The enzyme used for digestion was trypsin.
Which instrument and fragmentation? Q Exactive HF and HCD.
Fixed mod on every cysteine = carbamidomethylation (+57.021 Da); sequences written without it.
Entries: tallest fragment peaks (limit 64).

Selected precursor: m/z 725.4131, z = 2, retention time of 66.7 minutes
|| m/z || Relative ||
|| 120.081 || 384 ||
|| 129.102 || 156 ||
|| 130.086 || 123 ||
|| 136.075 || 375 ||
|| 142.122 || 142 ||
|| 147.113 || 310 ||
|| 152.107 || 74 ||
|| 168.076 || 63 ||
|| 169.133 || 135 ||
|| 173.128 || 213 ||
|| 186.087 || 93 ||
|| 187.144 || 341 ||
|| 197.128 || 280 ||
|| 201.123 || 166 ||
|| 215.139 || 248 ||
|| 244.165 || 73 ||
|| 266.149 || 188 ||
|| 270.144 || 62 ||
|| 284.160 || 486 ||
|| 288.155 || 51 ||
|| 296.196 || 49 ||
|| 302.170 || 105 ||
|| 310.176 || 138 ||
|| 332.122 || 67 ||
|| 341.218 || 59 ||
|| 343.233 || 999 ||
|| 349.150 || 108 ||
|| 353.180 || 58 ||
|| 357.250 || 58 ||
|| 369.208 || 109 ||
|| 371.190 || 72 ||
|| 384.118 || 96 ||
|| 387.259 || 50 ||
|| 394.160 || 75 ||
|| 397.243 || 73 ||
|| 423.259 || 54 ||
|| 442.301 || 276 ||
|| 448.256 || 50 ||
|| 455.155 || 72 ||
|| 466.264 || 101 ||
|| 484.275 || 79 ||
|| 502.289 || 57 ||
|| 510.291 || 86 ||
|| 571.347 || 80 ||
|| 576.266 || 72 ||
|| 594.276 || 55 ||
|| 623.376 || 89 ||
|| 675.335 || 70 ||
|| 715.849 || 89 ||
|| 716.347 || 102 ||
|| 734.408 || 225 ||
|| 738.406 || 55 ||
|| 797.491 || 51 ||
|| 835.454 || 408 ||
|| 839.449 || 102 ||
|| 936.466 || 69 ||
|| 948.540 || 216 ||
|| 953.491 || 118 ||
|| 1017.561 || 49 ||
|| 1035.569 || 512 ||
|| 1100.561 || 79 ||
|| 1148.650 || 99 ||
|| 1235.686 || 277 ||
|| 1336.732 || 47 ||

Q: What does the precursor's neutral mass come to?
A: 1448.812 Da = 2 × (m/z − 1.00728).

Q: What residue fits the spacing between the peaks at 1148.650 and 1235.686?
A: The spacing of 87.036 matches serine (S), whose residue mass is 87.032.

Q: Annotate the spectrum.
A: 147.113 = y1, 343.233 = y3, 442.301 = y4, 571.347 = y5, 734.408 = y6, 835.454 = y7, 948.540 = y8, 1035.569 = y9, 1148.650 = y10, 1235.686 = y11, 1336.732 = y12, 215.139 = b2, 302.170 = b3, 502.289 = b5, 129.102 = y1-H2O, 130.086 = y1-NH3, 466.264 = y8-NH3²⁺, 1017.561 = y9-H2O, 197.128 = b2-H2O, 284.160 = b3-H2O, 397.243 = b4-H2O, 484.275 = b5-H2O, 187.144 = a2, 173.128 = int(SL-CO), 201.123 = int(SL), 270.144 = int(SLS-H2O), 288.155 = int(SLS), 296.196 = int(VPV), 394.160 = int(TYE), 136.075 = Y immonium

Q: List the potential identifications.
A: LTSLSLTYEVPVK - very strong, 99%
Likely interfering peptide: QGYFNTDLSLYK/2 at m/z 724.86, with 186.087 = b2, 310.176 = y2, 349.150 = b3, 423.259 = y3, 510.291 = y4, 623.376 = y5, 738.406 = y6, 839.449 = y7, 953.491 = y8, 1100.561 = y9